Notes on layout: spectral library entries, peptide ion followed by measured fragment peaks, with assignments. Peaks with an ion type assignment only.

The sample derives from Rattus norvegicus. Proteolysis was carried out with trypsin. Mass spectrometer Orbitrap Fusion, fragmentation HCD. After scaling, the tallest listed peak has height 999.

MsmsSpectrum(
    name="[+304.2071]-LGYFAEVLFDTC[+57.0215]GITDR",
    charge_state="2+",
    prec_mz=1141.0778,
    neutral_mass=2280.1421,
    mass=np.array([120.081, 175.119, 219.113, 305.215, 390.304, 418.299, 475.320, 610.388, 638.382, 785.451, 822.377, 856.485, 985.531, 1084.600, 1197.555, 1296.628, 1643.769, 1863.858]),
    rel=np.array([55, 358, 33, 414, 379, 999, 152, 126, 161, 102, 604, 68, 160, 124, 78, 55, 64, 62]),
    ann=["imm. F", "y1+", "internal-FA", "intact tag", "a1+", "b1+", "b2+", "a3+", "b3+", "b4+", "y7+", "b5+", "b6+", "b7+", "y10+", "y11+", "y14+", "y16+"]
)
Confidence: very strong, 99%

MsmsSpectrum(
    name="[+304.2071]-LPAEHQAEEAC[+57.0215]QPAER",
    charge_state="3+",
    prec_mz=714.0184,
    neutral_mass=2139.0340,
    mass=np.array([169.097, 175.119, 226.119, 249.098, 266.125, 267.109, 298.140, 305.214, 390.304, 417.743, 418.299, 426.749, 435.199, 455.225, 472.251, 490.778, 526.296, 558.393, 563.257, 582.303, 586.388, 590.818, 600.310, 655.340, 690.857, 708.344, 760.341, 831.378, 852.490, 861.879, 960.420, 1089.462, 1160.500, 1270.547, 1271.534, 1288.558, 1425.617]),
    rel=np.array([65, 290, 139, 96, 174, 97, 137, 210, 202, 51, 999, 590, 88, 205, 385, 430, 186, 97, 86, 59, 295, 132, 78, 116, 59, 61, 163, 329, 117, 103, 310, 344, 703, 71, 170, 179, 63]),
    ann=["internal-PA", "y1+", "internal-QP", "internal-EH-H2O", "internal-HQ", "internal-EH", "internal-PAE", "intact tag", "a1+", "b5-H2O++", "b1+", "b5++", "internal-PAEH", "y4-NH3+", "y4+", "b6++", "b7++", "a3+", "internal-PAEHQ", "y5-H2O+", "b3+", "b8++", "y5+", "b9++", "b10++", "precursor-NH3+++", "y6+", "y7+", "b5+", "y15++", "y8+", "y9+", "y10+", "y11-H2O+", "y11-NH3+", "y11+", "y12+"]
)
Confidence: very strong, 99%

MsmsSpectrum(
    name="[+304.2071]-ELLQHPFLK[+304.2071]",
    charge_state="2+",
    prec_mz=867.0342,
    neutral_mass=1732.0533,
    mass=np.array([235.119, 305.215, 406.262, 434.257, 451.320, 519.346, 547.341, 564.404, 632.431, 660.425, 711.473, 760.488, 788.484, 808.525, 897.548, 925.542, 945.584]),
    rel=np.array([58, 329, 116, 482, 474, 105, 373, 249, 117, 476, 117, 123, 683, 999, 206, 279, 81]),
    ann=["internal-HP", "intact tag", "a1+", "b1+", "y1+", "a2+", "b2+", "y2+", "a3+", "b3+", "y3+", "a4+", "b4+", "y4+", "a5+", "b5+", "y5+"]
)
Confidence: very strong, 99%